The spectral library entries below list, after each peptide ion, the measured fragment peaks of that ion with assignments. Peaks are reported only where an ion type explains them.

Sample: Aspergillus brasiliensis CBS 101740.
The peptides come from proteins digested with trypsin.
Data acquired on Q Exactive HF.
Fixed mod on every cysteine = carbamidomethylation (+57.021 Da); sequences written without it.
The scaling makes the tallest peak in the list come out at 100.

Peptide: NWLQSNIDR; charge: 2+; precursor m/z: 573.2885
86.097: 52 "immonium L/I"
88.040: 18 "immonium D"
159.091: 49 "immonium W"
175.119: 60 "y1"
273.135: 80 "a2"
283.118: 8 "b2-H2O"
284.099: 14 "b2-NH3"
301.128: 35 "b2"
414.212: 14 "b3"
604.304: 33 "y5"
714.351: 12 "y6-H2O"
732.364: 60 "y6"
845.447: 100 "y7"
Assignment confidence: 99%

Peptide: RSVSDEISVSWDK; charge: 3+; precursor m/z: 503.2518
129.102: 58 "y1-H2O"
147.112: 36 "y1"
159.092: 24 "immonium W"
262.139: 32 "y2"
448.220: 20 "y3"
535.250: 48 "y4"
545.267: 87 "b5"
634.315: 19 "y5"
646.310: 20 "a6"
674.311: 100 "b6"
721.353: 51 "y6"
834.441: 11 "y7"
Assignment confidence: 99%

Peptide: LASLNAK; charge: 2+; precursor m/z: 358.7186
84.081: 6 "immonium K-NH3"
86.097: 100 "immonium L/I"
87.056: 5 "immonium N"
129.102: 14 "y1-H2O"
130.086: 6 "y1-NH3"
147.112: 7 "y1"
157.133: 37 "a2"
185.128: 12 "b2"
200.139: 7 "y2-H2O"
201.123: 7 "y2-NH3"
218.150: 5 "y2"
315.167: 9 "y3-NH3"
332.191: 11 "y3"
532.307: 21 "y5"
585.336: 4 "y6-H2O"
603.344: 14 "y6"
Assignment confidence: 95%

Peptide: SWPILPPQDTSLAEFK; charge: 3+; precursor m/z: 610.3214
129.102: 29 "y1-H2O"
130.085: 17 "y1-NH3"
159.091: 16 "immonium W"
246.123: 100 "a2"
274.118: 56 "b2"
294.182: 55 "y2"
323.170: 20 "internal-PPQ"
324.227: 32 "internal-PIL"
421.280: 27 "internal-PILP"
438.198: 33 "internal-PPQD"
494.265: 15 "y4"
568.282: 27 "y10++"
616.809: 70 "y11++"
694.373: 28 "y6"
795.425: 17 "y7"
910.445: 23 "y8"
1135.555: 21 "y10"
1232.603: 46 "y11"
Assignment confidence: 99%